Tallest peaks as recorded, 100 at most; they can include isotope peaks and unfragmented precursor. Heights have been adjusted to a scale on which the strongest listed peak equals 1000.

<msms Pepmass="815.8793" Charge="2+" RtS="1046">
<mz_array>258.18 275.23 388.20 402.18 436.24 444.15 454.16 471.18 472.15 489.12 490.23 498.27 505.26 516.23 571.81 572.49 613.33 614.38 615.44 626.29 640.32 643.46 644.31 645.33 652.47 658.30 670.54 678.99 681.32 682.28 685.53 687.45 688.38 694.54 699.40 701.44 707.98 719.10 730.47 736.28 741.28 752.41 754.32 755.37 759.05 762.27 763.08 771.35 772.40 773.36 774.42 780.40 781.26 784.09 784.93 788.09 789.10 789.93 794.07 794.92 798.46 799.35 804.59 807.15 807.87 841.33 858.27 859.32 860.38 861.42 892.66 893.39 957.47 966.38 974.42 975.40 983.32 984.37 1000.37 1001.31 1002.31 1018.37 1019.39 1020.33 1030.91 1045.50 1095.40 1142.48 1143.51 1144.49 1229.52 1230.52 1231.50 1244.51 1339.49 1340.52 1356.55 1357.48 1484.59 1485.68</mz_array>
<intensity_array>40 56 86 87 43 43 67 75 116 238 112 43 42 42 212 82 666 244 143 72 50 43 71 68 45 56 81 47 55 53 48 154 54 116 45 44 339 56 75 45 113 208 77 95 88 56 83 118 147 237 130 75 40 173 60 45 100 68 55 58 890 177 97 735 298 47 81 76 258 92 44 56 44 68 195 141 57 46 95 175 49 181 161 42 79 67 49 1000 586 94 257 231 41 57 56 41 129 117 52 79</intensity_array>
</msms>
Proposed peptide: DTGQSPANSC[Carbamidomethyl]PQIQK
How sure: 0.99
Error: +1.4 ppm
Intensity explained: 57%
Bonds covered: 12 of 14
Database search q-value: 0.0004
Observed mass: 1629.744 Da
Residues the ladder does not order: D1-T2, G3-Q4
Fragment assignments: 258.18: y2-17, 275.23: y2, 388.20: y3, 402.18: b4, 471.18: b5-18, 472.15: b5-17, 489.12: b5, 498.27: y4-18, 516.23: y4, 571.81: y10^2+, 613.33: y5, 614.38: y5 M+1, 707.98: y13^2+, 754.32: b8-17, 755.37: y6-18, 771.35: b8, 773.36: y6, 774.42: y6 M+1, 807.15: precursor-18^2+, 841.33: b9-17, 858.27: b9, 860.38: y7, 861.42: y7 M+1, 957.47: y8-17, 974.42: y8, 975.40: y8 M+1, 1000.37: b10-18, 1001.31: b10-17, 1002.31: b10-17 M+1, 1018.37: b10, 1045.50: y9, 1142.48: y10, 1143.51: y10 M+1, 1229.52: y11, 1230.52: y11 M+1, 1339.49: b13-17, 1356.55: b13, 1357.48: b13 M+1, 1484.59: b14

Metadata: Sample conditions: run type: standard; material: synthetic tryptic peptide pool. The mass spectrometer used was Orbitrap Fusion ETD, with CID as the fragmentation method. Fragments were measured at unit resolution, so match them within 0.5 m/z. Origin: chemical peptide synthesis.